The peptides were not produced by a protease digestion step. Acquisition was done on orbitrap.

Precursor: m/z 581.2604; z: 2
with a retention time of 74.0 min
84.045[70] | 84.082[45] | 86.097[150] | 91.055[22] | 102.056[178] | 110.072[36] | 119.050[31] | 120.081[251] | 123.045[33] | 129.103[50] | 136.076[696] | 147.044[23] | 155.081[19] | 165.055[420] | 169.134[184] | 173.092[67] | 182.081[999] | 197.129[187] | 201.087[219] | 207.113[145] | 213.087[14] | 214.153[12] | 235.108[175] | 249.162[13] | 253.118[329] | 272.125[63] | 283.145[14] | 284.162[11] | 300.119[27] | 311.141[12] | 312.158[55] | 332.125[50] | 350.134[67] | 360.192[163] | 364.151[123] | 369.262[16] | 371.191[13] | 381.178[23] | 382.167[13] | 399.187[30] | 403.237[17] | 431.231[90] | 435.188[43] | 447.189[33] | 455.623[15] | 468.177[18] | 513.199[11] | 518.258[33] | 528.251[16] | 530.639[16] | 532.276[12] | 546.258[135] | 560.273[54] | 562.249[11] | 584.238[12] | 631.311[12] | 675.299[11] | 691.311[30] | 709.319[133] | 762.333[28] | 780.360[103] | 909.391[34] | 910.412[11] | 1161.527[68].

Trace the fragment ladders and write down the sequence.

Neutral precursor mass: 1160.506 Da, from m/z 581.2604 at charge 2+.

y series (read from the C-terminus; start 19.018, water plus a proton):
y1 182.081: +163.063 = Y
y2 253.118: +71.037 = A
y3 382.167: +129.049 = E
Going from the last y ion to the whole peptide (MH+): 779.35 = a stretch of undetermined residues

b series | from N-terminus | start H+ (1.007):
b2 235.108: +234.101 = possibly A + Y, or F + S, or H + P
b3 350.134: +115.026 = D
b4 447.189: +97.055 = P
b5 546.258: +99.069 = V
b6 709.319: +163.061 = Y
b7 780.360: +71.041 = A
b8 909.391: +129.031 = E
Interval from the last b ion to the full peptide (MH+ less H2O): 234.11 = possibly A + Y, or F + S, or H + P

Together the steps give <gap 234.101>DPVYAEAY, with each open stretch written as its mass.

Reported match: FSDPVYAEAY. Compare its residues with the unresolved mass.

234.101 = FS (calculated 234.100)
Calculated mass 1160.503 Da; observed 1160.506 Da.

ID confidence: 0.99
Ion assignments: 182.081 -> y1, 136.076 -> immonium Y, 253.118 -> y2, 120.081 -> immonium F, 201.087 -> int(AE), 197.129 -> int(PV), 169.134 -> int(PV-CO), 102.056 -> immonium E, 235.108 -> b2, 360.192 -> int(PVY), 207.113 -> a2, 546.258 -> b5, 709.319 -> b6, 364.151 -> y3-H2O, 780.360 -> b7, 431.231 -> int(PVYA), 84.045 -> immonium E-H2O, 350.134 -> b3, 173.092 -> int(AE-CO), 272.125 -> int(AEA), 312.158 -> int(DPV), 560.273 -> int(PVYAE), 332.125 -> b3-H2O, 435.188 -> y4-H2O, 909.391 -> b8, 447.189 -> b4, 399.187 -> int(SDPV), 691.311 -> b6-H2O, 300.119 -> int(SDP), 528.251 -> b5-H2O, 213.087 -> int(DP), 382.167 -> y3, 631.311 -> int(PVYAEA)